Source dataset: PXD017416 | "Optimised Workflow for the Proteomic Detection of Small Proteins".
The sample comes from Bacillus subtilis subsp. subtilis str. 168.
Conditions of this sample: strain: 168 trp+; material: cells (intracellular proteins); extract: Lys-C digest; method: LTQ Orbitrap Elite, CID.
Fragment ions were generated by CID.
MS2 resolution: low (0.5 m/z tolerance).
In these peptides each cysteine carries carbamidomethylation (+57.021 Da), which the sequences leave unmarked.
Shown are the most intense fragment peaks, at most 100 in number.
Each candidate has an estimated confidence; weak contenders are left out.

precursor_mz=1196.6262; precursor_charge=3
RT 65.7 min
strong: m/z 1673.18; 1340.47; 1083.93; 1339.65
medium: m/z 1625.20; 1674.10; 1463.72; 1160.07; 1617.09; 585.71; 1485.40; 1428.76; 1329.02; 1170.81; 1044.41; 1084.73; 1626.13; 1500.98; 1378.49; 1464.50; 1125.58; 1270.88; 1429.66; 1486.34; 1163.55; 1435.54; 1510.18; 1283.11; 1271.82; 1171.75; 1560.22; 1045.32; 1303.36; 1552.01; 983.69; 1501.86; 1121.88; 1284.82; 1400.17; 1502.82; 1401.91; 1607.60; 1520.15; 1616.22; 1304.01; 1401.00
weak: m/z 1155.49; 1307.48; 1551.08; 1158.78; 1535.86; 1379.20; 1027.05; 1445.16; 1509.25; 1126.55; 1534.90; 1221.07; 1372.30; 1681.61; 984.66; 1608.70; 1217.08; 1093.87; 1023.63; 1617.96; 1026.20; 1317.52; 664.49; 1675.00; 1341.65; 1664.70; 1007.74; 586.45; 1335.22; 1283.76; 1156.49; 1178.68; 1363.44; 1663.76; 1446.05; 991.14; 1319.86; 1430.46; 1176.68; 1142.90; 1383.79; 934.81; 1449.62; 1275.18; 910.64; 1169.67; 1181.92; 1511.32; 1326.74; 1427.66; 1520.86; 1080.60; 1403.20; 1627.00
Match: unidentified
Neutral mass: 3586.857 Da